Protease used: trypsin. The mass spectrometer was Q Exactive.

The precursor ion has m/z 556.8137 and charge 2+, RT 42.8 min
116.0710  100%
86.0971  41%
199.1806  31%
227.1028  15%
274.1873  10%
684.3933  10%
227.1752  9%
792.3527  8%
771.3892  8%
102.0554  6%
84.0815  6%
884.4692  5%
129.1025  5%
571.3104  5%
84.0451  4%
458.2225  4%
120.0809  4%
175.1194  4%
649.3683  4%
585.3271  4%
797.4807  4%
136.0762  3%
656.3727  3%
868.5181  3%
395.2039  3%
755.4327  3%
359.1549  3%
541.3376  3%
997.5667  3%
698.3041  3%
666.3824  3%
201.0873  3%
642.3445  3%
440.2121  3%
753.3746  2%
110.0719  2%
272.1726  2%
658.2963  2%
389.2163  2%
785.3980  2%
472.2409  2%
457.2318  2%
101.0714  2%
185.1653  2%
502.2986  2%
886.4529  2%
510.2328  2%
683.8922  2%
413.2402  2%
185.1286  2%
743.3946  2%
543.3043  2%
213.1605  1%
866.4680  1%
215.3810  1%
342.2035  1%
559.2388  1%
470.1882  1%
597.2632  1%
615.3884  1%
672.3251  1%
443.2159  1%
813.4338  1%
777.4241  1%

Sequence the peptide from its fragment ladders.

With a charge of 2+, the precursor at m/z 556.8137 amounts to 1111.613 Da as a neutral molecule.

The b series goes from the N-terminus, and its starting value is a proton (1.007):
b2 227.1752: +226.1679 = a mass that would fit L/I + L/I
b3 342.2035: +115.0283 = D
b4 457.2318: +115.0283 = D
b5 585.3271: +128.0953 = K
b6 684.3933: +99.0662 = V
b7 797.4807: +113.0874 = L/I
b8 868.5181: +71.0374 = A
b9 997.5667: +129.0486 = E
From the end of the b ladder to the whole peptide (MH+, less water): 97.04 = P

Result: <gap 226.1679>DDKVLAEP, incomplete where a mass is shown. I and L are not distinguished.

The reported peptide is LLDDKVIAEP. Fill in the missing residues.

Gap 226.1679 -> LL (226.168)
The whole peptide comes to 1111.612 Da, against 1111.613 measured.

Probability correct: 99%
Ions assigned: 84.0451 (imm. E-H2O); 84.0815 (imm. K-NH3); 86.0971 (imm. L/I); 102.0554 (imm. E); 116.0710 (y1); 185.1286 (internal-IA); 185.1653 (internal-VI-CO); 199.1806 (a2); 201.0873 (internal-AE); 213.1605 (internal-VI); 227.1028 (y2-H2O); 227.1752 (b2); 342.2035 (b3); 359.1549 (internal-DDK); 413.2402 (internal-VIAE); 457.2318 (b4); 472.2409 (internal-LDDK); 585.3271 (b5); 666.3824 (b6-H2O); 684.3933 (b6); 797.4807 (b7); 868.5181 (b8); 886.4529 (y8); 997.5667 (b9)
Apparently also in the isolation window: YIRDEDVQFIDVR, 3+, precursor 556.62. Ions: 175.1194 (y1); 274.1873 (y2); 389.2163 (y3); 502.2986 (y4); 649.3683 (y5); 777.4241 (y6); 792.3527 (b6)